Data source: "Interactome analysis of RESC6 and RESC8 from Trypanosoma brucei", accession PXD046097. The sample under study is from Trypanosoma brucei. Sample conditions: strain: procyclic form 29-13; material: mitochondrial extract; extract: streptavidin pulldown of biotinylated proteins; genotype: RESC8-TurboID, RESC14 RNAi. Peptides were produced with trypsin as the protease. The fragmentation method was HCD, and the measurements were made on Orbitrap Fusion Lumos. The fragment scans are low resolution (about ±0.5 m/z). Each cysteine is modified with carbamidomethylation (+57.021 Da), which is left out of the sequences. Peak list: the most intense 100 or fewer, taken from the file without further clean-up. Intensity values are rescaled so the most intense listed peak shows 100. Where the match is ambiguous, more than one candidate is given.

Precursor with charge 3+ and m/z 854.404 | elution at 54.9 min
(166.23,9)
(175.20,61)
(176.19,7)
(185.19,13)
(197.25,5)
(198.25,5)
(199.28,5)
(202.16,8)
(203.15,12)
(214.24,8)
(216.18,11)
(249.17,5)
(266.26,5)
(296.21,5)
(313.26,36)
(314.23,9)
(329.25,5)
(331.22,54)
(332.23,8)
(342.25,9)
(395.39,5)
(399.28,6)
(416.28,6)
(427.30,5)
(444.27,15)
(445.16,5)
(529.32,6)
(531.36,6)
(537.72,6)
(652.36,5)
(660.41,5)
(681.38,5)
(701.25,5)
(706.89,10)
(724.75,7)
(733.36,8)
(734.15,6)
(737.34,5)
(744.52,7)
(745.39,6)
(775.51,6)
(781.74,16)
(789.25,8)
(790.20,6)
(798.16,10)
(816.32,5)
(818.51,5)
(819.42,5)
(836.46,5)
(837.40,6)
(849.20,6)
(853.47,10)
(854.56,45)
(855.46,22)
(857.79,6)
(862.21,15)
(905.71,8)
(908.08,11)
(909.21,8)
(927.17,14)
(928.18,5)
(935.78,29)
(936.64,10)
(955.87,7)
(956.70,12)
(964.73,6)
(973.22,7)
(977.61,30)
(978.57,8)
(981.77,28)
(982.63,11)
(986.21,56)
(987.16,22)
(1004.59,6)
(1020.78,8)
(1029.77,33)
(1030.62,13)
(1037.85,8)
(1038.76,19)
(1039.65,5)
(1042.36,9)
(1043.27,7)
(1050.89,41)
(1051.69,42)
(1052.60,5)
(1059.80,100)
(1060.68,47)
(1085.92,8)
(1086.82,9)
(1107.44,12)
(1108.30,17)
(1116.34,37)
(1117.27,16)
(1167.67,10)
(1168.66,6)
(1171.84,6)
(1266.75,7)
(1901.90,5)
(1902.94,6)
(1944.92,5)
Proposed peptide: DSQIFTFQEYVEREEEAERR
Confidence in the match: 99%
PTMs: none; Formula: C110H165N31O40; Monoisotopic mass: 2560.1830 Da; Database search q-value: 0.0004; From protein: Electon transport protein SCO1/SCO2, putative (Tb09.160.1140, Q38FS2); Position in protein: 34-53; Protein's organism: Trypanosoma brucei; Observed mass: 2560.190 Da; Stretches of unproven order: D1-S2, Q3-I4, Y10-E14, E18-R19
Fragment assignments:
166.23	y2++ or b3++
175.20	y1
185.19	b2-H2O
203.15	b2
266.26	y4++
313.26	y2-H2O or b3-H2O
331.22	y2 or b3
395.39	y6++
416.28	a4
427.30	b4-NH3
444.27	b4
445.16	b4 isotope
531.36	y4
660.41	y5
706.89	y16+++
733.36	y11++
798.16	y12++
862.21	y13++
935.78	y14++
986.21	y15++
1051.69	b17++
1059.80	y16++
1116.34	y17++ or b18++
1901.90	b15
1902.94	b15 isotope